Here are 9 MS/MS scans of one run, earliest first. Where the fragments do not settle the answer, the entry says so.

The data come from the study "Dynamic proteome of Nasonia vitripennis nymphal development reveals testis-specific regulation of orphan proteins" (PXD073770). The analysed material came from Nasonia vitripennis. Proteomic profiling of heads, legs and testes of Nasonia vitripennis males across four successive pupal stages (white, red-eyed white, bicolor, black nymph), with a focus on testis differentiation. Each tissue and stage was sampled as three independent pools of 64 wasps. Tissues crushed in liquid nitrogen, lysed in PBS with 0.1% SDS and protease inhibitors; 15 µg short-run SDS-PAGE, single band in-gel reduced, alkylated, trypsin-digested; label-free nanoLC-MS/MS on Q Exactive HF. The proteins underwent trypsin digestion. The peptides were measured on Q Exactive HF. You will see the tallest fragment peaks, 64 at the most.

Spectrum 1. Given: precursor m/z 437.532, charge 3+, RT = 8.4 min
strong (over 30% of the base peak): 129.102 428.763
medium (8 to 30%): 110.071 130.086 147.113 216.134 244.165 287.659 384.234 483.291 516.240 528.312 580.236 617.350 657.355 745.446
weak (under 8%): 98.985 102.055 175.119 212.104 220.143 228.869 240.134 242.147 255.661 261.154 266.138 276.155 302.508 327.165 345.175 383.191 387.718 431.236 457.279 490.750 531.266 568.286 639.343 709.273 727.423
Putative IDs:
  LRNM[+15.9949]AEEM[+15.9949]ER, 70%
Observed mass: 1309.574 Da
Assignments: 384.234 b3, 580.236 y4, 516.240 y4-CH4SO, 266.138 b4++, 175.119 y1, 102.055 imm E, 531.266 b4, 709.273 y5

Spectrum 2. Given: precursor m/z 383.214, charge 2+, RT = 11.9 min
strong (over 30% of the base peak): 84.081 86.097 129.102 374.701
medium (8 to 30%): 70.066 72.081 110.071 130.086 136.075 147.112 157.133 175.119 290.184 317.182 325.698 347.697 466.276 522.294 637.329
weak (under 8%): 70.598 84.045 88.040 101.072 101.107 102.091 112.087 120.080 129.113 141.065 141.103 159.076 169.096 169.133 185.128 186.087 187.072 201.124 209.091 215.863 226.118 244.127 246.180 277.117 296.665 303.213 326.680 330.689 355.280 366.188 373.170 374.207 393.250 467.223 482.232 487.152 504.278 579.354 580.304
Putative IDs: none found
Observed mass: 764.413 Da

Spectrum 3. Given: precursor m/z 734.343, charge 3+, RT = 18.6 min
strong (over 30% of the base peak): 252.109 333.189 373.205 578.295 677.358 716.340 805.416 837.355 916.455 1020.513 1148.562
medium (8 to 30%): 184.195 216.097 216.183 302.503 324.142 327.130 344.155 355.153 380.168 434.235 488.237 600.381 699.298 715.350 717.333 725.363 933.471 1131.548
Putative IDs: unidentified
Observed mass: 2200.007 Da

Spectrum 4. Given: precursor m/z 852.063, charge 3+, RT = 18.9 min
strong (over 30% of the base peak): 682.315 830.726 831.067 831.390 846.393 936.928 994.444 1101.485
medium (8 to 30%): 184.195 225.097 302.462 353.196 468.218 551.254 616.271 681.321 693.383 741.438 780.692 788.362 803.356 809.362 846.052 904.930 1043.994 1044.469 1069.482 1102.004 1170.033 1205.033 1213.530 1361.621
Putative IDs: unidentified
Observed mass: 2553.167 Da

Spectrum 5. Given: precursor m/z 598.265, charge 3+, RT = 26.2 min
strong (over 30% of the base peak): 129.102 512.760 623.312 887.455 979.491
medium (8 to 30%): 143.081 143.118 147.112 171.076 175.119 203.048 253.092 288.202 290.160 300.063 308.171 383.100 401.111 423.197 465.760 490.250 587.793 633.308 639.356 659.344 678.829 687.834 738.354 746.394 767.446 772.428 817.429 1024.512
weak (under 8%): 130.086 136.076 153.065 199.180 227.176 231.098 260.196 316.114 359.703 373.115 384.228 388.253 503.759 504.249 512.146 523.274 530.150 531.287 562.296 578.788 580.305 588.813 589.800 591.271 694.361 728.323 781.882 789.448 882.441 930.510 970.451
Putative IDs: unidentified
Observed mass: 1791.773 Da

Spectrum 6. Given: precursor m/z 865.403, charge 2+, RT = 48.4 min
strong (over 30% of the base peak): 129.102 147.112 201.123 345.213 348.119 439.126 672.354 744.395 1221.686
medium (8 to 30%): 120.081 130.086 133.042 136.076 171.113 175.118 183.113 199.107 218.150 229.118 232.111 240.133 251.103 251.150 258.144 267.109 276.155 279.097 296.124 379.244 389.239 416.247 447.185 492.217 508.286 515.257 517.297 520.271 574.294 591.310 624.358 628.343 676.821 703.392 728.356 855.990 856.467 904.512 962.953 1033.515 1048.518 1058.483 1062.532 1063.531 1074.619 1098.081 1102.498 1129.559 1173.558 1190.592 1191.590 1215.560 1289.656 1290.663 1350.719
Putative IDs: no confident match
Observed mass: 1728.791 Da
Seems to contain ions of: KLHEFGLTLVASGGTAK, charge 2, m/z 864.99; its peaks: 147.112 y1, 218.150 y2, 379.244 b3, 508.286 b4, 520.271 y6, 591.310 y7, 904.512 y10, 1074.619 y12, 1221.686 y13, 1350.719 y14

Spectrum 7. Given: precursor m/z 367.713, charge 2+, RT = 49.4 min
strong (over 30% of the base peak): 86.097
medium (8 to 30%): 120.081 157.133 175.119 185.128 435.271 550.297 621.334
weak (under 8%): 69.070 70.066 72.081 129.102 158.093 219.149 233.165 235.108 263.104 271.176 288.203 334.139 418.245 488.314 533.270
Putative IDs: no peptide assigned
Observed mass: 733.411 Da

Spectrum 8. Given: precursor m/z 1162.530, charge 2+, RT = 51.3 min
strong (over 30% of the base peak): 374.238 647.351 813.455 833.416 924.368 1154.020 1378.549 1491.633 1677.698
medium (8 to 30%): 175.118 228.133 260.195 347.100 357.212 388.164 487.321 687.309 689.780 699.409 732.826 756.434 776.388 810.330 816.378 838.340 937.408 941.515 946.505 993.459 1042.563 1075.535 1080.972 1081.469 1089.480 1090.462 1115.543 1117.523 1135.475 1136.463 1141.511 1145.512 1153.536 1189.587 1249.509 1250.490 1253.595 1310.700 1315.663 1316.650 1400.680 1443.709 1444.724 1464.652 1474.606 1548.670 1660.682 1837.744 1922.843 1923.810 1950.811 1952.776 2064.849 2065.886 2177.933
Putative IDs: none found
Observed mass: 2323.045 Da

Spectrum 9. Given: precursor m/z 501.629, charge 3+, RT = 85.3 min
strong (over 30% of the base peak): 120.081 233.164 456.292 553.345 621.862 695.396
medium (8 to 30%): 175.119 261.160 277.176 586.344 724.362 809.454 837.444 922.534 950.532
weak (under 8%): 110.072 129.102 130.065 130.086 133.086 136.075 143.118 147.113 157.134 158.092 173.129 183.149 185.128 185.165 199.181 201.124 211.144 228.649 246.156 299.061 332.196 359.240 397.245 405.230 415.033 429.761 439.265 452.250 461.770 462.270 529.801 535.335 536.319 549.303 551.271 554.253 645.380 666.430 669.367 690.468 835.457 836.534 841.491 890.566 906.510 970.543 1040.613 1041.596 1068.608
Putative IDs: none found
Observed mass: 1501.865 Da